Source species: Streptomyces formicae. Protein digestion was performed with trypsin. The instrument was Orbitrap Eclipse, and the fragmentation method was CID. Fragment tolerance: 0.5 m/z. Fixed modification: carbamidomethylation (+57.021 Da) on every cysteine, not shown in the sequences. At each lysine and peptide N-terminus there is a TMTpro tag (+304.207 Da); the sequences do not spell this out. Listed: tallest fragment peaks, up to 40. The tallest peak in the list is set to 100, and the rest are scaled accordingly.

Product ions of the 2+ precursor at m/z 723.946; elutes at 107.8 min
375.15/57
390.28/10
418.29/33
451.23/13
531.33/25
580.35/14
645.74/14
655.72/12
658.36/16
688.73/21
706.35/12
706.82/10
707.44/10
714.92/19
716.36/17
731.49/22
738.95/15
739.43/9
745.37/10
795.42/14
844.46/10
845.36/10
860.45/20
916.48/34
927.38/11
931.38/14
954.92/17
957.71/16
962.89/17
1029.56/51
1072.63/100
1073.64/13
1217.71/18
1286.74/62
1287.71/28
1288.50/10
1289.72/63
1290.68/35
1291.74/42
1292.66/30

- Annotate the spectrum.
  375.15  y3
716.36  y6
845.36  y7
916.48  y8
1029.56  y9
418.29  b1
531.33  b2
731.49  b4
844.46  b5
957.71  b6
1072.63  b7
390.28  a1
714.92  precursor-H2O^2+
1073.64  b7 iso1

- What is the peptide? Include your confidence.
  LIAELLDISR (99%)

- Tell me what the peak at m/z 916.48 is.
  The ion at m/z 916.48 is y8, corresponding to the last 8 residues (AELLDISR), charge 1+.

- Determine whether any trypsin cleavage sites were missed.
  No missed cleavages.